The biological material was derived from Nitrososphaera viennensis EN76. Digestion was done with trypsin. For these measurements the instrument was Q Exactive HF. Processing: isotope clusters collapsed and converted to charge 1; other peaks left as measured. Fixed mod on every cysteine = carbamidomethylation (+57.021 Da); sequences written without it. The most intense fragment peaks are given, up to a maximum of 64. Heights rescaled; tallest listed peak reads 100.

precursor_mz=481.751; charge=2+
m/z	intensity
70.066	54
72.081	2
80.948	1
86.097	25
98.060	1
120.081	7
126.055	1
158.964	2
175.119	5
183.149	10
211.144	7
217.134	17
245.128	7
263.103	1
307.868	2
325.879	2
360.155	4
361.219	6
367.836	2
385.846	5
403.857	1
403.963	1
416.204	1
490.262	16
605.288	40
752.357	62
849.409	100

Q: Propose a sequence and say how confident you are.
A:
#1 LPFDESVR (confident)

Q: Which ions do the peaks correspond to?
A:
70.066	P immonium
72.081	V immonium
86.097	L/I immonium
120.081	F immonium
175.119	y1
183.149	a2
211.144	b2
217.134	internal PF-CO
245.128	internal PF
263.103	internal FD
360.155	internal PFD
361.219	y3
416.204	y7-H2O^2
490.262	y4
605.288	y5
752.357	y6
849.409	y7

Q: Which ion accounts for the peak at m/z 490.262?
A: The ion y4 accounts for m/z 490.262: the last 4 residues (ESVR), charge 1+.

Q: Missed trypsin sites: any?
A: Missed cleavages: none.

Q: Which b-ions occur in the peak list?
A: b2.

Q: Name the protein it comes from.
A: Uncharacterized protein (NVIE_004910, A0A060HM83), residues 38 to 45.